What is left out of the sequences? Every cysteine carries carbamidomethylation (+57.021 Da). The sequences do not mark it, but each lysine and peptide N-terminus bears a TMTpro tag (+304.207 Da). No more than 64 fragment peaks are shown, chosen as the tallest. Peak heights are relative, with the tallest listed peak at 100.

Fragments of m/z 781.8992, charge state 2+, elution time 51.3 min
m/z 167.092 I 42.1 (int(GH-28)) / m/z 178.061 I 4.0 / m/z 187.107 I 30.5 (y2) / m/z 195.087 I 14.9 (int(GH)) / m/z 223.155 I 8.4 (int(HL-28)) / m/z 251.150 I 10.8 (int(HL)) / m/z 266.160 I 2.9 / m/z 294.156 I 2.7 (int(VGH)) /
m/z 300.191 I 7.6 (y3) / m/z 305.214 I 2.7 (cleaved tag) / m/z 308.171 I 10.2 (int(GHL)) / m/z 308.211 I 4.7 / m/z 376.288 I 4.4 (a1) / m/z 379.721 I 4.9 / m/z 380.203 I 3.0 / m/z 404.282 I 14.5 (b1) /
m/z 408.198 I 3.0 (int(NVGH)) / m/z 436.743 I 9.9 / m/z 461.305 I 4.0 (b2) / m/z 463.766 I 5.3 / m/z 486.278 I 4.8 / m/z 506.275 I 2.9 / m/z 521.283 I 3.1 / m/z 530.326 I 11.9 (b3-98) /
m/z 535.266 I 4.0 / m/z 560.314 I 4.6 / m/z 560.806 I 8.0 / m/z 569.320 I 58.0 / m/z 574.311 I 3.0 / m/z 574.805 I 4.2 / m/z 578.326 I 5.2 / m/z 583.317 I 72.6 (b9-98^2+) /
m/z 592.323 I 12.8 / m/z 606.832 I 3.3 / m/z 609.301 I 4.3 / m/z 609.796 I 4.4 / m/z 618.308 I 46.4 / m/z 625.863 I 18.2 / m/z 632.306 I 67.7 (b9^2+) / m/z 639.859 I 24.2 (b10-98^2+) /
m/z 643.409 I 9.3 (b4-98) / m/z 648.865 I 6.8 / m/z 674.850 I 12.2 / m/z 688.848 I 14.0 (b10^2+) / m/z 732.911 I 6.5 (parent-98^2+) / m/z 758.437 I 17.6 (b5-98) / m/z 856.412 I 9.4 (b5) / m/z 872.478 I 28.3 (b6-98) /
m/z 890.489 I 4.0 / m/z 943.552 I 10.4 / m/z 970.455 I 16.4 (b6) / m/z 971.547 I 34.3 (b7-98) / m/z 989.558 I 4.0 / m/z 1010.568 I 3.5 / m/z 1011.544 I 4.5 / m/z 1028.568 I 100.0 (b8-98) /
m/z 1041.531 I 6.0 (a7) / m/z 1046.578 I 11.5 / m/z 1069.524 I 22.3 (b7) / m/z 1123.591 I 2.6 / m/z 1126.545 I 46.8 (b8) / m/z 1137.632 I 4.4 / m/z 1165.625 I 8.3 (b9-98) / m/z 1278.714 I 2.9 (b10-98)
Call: VGS(+79.97)LDNVGHLPA
Confidence in the match: 0.99
Chemical formula: C59[13C]7H109N16[15N]2O23P | From protein: Microtubule-associated protein 4 (MAP4, P27816) | Protein positions: 1071-1082 | Taxon: Homo sapiens

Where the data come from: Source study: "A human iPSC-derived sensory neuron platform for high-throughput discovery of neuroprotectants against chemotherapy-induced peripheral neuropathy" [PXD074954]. The material is from Homo sapiens. Sample conditions: run type: fraction series; extract: Fe-NTA phosphopeptide enrichment; fraction: 23. Digested with trypsin. Instrument and fragmentation method: Orbitrap Ascend, HCD.